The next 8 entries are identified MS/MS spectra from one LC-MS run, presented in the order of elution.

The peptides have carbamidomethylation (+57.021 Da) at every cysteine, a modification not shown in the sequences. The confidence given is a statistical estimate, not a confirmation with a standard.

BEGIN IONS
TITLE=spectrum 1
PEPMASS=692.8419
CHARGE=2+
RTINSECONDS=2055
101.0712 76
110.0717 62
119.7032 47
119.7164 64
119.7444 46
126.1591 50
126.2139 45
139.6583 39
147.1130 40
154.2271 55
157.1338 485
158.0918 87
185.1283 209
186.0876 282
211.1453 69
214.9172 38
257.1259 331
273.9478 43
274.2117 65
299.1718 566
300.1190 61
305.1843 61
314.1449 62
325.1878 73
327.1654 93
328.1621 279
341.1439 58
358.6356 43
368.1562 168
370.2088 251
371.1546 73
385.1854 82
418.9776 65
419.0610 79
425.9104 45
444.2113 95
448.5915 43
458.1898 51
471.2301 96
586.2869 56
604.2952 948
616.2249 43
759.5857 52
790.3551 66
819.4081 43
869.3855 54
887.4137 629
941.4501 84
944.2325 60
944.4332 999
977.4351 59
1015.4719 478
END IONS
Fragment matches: 147.1130 [y1 +K], 305.1843 [y3 +AS], 604.2952 [y6 +PSD], 790.3551 [y8 +GE], 887.4137 [y9 +P], 444.2113 [y9^2], 944.4332 [y10 +G], 1015.4719 [y11 +A], 185.1283 [b2 +AI], 299.1718 [b3 +N], 370.2088 [b4 +A], 586.2869 [y6-H2O], 157.1338 [a2], 158.0918 [NA-CO internal], 186.0876 [NA internal], 257.1259 [NAA internal], 300.1190 [PSD internal], 314.1449 [NAAG internal], 341.1439 [GPGE internal], 371.1546 [GEPS internal], 458.1898 [PSDAS internal]
Peptide: AINAAGPGEPSDASK
ID confidence: firm
Other candidates: -
Protein's organism: Drosophila melanogaster

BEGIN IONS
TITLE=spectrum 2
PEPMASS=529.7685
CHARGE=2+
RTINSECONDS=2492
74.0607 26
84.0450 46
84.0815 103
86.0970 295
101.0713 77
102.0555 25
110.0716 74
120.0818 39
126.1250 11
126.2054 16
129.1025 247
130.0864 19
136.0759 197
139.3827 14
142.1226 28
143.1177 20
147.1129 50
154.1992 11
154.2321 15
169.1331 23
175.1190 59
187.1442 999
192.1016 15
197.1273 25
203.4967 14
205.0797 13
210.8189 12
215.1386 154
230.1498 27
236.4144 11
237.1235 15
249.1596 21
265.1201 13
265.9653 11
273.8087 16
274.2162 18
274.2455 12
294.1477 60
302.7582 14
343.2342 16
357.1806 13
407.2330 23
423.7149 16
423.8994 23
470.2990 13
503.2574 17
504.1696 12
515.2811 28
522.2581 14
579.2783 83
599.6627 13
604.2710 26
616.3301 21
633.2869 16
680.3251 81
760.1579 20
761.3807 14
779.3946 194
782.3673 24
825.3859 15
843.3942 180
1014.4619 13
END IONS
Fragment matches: 147.1129 [y1 +K], 294.1477 [y2 +M(ox)], 407.2330 [y3 +L], 522.2581 [y4 +D], 579.2783 [y5 +G], 680.3251 [y6 +T], 843.3942 [y7 +Y], 215.1386 [b2 +TI], 129.1025 [y1-H2O], 130.0864 [y1-NH3], 230.1498 [y2-CH4SO], 343.2342 [y3-CH4SO], 515.2811 [y5-CH4SO], 616.3301 [y6-CH4SO], 779.3946 [y7-CH4SO], 825.3859 [y7-H2O], 197.1273 [b2-H2O], 633.2869 [b6-H2O], 74.0607 [a1], 187.1442 [a2], 237.1235 [YT-CO internal], 265.1201 [YT internal], 84.0815 [imm. K-NH3], 86.0970 [imm. L/I], 136.0759 [imm. Y]
Peptide: TIYTGDLM(ox)K picked at isotope +1
ID confidence: firm
Other candidates: -
Protein's organism: Drosophila melanogaster

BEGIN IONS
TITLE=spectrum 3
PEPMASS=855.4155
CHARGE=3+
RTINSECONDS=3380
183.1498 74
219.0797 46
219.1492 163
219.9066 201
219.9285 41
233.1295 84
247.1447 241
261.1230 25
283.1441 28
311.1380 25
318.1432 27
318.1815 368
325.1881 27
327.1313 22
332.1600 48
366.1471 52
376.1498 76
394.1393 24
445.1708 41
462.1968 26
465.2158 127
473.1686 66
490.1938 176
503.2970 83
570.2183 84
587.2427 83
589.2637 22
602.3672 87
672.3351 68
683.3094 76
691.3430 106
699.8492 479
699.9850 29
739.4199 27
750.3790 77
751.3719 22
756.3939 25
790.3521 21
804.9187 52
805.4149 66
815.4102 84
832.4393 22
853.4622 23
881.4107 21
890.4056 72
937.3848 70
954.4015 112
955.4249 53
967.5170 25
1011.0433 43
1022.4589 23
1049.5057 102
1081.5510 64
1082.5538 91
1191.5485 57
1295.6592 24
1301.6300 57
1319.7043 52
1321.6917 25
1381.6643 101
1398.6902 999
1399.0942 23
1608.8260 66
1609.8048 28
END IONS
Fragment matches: 503.2970 [y4], 602.3672 [y5 +V], 739.4199 [y6 +H], 853.4622 [y7 +N], 967.5170 [y8 +N], 1081.5510 [y9 +N], 1301.6300 [y11 +GY], 1398.6902 [y12 +P], 699.8492 [y12^2], 756.3939 [y13^2 +I], 1608.8260 [y14 +P], 804.9187 [y14^2], 1049.5057 [y18^2], 247.1447 [b2 +VF], 318.1815 [b3 +A], 465.2158 [b4 +M(ox)], 954.4015 [b8], 1381.6643 [y12-NH3], 691.3430 [y12-NH3^2], 890.4056 [b8-CH4SO], 937.3848 [b8-NH3], 219.1492 [a2], 219.0797 [AM(ox) internal], 233.1295 [PY-CO internal], 261.1230 [PY internal], 318.1432 [PGY internal], 325.1881 [NPI internal], 327.1313 [DNP internal], 366.1471 [FAM(ox) internal], 376.1498 [PYD internal], 490.1938 [PYDN internal], 587.2427 [PYDNP internal], 805.4149 [y14^2 M+1], 1082.5538 [y9 M+1]
Peptide: VFAM(ox)PYDNPIPGYNNNHVNTLR picked at isotope +2
ID confidence: firm
Other candidates: -
Protein's organism: Drosophila melanogaster

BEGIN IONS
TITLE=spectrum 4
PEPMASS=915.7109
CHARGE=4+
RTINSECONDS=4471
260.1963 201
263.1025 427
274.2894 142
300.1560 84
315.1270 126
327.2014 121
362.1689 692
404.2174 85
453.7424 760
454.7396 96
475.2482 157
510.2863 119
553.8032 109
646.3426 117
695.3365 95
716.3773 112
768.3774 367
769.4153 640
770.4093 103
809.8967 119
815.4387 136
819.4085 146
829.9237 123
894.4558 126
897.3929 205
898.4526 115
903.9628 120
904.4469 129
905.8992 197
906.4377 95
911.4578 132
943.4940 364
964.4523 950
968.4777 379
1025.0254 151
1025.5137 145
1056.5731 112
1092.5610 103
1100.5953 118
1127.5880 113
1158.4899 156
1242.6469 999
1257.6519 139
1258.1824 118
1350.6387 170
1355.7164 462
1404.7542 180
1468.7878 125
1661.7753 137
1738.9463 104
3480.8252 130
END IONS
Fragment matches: 260.1963 [y2 +IK], 964.4523 [y8], 1092.5610 [y9 +K], 1350.6387 [y11 +EE], 769.4153 [b6], 453.7424 [b7^2 +H], 510.2863 [b8^2 +L], 553.8032 [b9^2 +S], 646.3426 [b11^2 +NA], 768.3774 [b13^2 +DE], 903.9628 [b16^2 +TLG], 968.4777 [b17^2 +E], 1025.0254 [b18^2 +L], 770.4093 [b20^3 +FL], 695.3365 [b12-NH3^2], 809.8967 [b14-H2O^2], 300.1560 [LGE internal]
Peptide: RQELIEHLSNADETLGELFLEEKPFTEDDIK picked at isotope +1
ID confidence: good
Other candidates: -
Protein's organism: Drosophila melanogaster

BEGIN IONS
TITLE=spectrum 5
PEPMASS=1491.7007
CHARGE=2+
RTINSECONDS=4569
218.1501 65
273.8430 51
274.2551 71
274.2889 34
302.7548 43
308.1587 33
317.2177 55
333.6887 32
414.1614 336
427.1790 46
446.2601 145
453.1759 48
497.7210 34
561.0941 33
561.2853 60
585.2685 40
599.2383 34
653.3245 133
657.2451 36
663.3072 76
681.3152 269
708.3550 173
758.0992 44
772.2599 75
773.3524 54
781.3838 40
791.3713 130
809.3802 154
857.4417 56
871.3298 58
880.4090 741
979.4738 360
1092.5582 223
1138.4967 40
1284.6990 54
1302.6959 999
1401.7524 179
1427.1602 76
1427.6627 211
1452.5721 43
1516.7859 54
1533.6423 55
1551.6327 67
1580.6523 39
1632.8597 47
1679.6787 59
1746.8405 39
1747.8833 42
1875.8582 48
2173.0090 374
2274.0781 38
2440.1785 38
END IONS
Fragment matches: 218.1501 [y2 +AK], 317.2177 [y3 +V], 446.2601 [y4 +E], 561.2853 [y5 +D], 708.3550 [y6 +F], 880.4090 [y8 +GD], 979.4738 [y9 +V], 1092.5582 [y10 +L], 1302.6959 [y12 +PL], 1401.7524 [y13 +V], 1516.7859 [y14 +D], 1746.8405 [y16 +DD], 1875.8582 [y17 +E], 2173.0090 [y20 +PAE], 2440.1785 [y23 +GPL], 1427.1602 [y28^2], 599.2383 [b8], 809.3802 [b10 +PL], 1580.6523 [b17], 1679.6787 [b18 +V], 1284.6990 [y12-H2O], 791.3713 [b10-H2O], 781.3838 [a10], 414.1614 [PGSGD internal], 427.1790 [PAEE internal], 1427.6627 [y28^2 M+1]
Peptide: GAPGSGDGPLPAEEDDDVPLLVGDFDEVAK picked at isotope +1
ID confidence: firm
Other candidates: -
Protein's organism: Drosophila melanogaster

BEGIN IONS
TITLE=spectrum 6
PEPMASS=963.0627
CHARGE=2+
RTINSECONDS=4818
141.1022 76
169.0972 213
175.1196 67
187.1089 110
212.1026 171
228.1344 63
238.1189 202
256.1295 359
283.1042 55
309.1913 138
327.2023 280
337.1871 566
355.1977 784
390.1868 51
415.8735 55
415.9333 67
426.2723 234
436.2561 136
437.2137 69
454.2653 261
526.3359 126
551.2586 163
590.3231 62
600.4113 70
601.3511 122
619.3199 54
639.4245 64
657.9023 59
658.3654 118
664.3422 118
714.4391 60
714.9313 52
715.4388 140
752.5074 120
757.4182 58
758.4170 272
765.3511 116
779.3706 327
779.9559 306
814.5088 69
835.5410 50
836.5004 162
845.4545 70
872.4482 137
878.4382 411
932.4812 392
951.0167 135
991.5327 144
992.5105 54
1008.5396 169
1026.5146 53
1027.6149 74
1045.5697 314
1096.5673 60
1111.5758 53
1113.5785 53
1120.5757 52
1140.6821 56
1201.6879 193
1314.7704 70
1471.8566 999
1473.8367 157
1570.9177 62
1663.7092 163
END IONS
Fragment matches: 600.4113 [y6], 715.4388 [y7 +D], 814.5088 [y8 +V], 1027.6149 [y10 +NV], 1471.8566 [y14], 1570.9177 [y15 +V], 169.0972 [b2 +PA], 256.1295 [b3 +S], 355.1977 [b4 +V], 454.2653 [b5 +V], 238.1189 [b3-H2O], 337.1871 [b4-H2O], 436.2561 [b5-H2O], 141.1022 [a2], 228.1344 [a3], 327.2023 [a4], 426.2723 [a5]
Peptide: PASVVPAYLNVVDIAGLVK
ID confidence: firm
Other candidates: -

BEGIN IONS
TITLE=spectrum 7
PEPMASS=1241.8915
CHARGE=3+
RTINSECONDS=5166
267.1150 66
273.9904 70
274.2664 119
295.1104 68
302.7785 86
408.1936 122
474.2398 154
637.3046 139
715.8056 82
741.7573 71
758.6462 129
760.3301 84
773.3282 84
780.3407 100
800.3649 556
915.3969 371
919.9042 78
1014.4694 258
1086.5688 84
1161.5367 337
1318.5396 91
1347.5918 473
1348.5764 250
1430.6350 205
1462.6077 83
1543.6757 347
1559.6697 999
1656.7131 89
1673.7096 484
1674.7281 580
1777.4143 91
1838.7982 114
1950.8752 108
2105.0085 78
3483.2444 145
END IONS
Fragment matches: 474.2398 [y4], 637.3046 [y5 +Y], 800.3649 [y6 +Y], 915.3969 [y7 +D], 1014.4694 [y8 +V], 1161.5367 [y9 +F], 1347.5918 [y11 +GE], 1462.6077 [y12 +D], 1559.6697 [y13 +P], 780.3407 [y13^2], 1673.7096 [y14 +N], 715.8056 [b12^2], 1543.6757 [b13 +I], 1674.7281 [b14 +M], 1950.8752 [b16 +YL], 1656.7131 [b14-H2O], 267.1150 [MY-CO internal], 295.1104 [MY internal], 408.1936 [IMY internal]
Peptide: DEDNDYIVDHTIIMYLVNPDGEFVDYYGQNR picked at isotope +1
ID confidence: good
Other candidates: -
Protein's organism: Drosophila melanogaster

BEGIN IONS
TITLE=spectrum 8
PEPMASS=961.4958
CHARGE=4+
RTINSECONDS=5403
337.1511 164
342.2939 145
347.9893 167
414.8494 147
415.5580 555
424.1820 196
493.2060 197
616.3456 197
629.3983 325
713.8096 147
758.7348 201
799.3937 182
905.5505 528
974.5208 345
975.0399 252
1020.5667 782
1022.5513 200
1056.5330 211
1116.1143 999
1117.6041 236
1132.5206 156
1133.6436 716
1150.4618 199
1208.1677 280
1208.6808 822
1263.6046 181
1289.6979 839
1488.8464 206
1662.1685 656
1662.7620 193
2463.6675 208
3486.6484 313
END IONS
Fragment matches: 629.3983 [y5], 905.5505 [y7 +YL], 1020.5667 [y8 +D], 1133.6436 [y9 +I], 1488.8464 [y13], 974.5208 [y17^2], 1116.1143 [y20^2 +GLI], 1208.1677 [y22^2 +AL], 1289.6979 [y23^2 +Y], 1150.4618 [b13], 1022.5513 [y18-NH3^2], 337.1511 [b4-H2O], 424.1820 [b5-H2O]
Peptide: EAGPSSGYSEGGALYALGLIHANHGANIIDYLLQQLK picked at isotope +2
ID confidence: good
Other candidates: -
Protein's organism: Drosophila melanogaster

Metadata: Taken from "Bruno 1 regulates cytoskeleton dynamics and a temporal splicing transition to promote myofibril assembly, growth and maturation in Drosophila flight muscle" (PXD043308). This one is from Drosophila melanogaster. Dissected flight muscle (30 flies per sample) processed with iST kit (trypsin); peptides separated on 25 cm C18 nanoLC column, 100 min gradient; Q Exactive HF, data-dependent top-10 acquisition, label-free. Recorded for this sample: material: flight muscle. Proteins were subjected to digestion with trypsin. Peptides were fragmented with HCD and the spectra were recorded on Q Exactive HF.